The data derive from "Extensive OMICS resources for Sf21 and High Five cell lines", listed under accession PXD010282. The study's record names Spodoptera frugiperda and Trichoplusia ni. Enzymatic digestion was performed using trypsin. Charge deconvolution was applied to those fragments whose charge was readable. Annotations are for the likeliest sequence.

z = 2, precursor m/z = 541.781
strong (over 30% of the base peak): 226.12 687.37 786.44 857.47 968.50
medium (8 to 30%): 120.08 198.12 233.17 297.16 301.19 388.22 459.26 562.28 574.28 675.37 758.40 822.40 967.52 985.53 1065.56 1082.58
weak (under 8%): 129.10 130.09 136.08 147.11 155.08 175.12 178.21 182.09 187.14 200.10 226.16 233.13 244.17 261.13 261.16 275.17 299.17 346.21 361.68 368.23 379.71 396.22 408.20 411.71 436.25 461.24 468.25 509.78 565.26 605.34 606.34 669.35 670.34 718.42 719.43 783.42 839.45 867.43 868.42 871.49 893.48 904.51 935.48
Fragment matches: imm(F) (120.08), y1-H2O (129.10), y1-NH3 (130.09), y1 (147.11), a2 (233.17), b2 (261.16), y2 (275.17), y3 (346.21), y7-CH4SO++ (379.71), b3 (408.20), y7++ (411.71), y8-CH4SO++ (436.25), y4 (461.24), y8++ (468.25), prec-CH4SO++ (509.78), y5 (562.28), y6 (675.37), y7-CH4SO (758.40), y7 (822.40), y8-CH4SO (871.49), y8 (935.48)
Leading candidate: FLM(+15.99)LTDAQK
Estimated confidence: secure
Alternative assignments: nothing close
Modified residues: oxidation on M3 | Molecular formula: C48H79N11O15S | Explained intensity: 24% | Bonds covered: 8 of 8 | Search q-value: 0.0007 | Source protein: Ankyrin repeat and zinc finger domain-containing protein 1-like (LOC113501801, A0A7E5WDU0) | Residues: 645-653 | Species: Trichoplusia ni | Observed mass: 1081.547 Da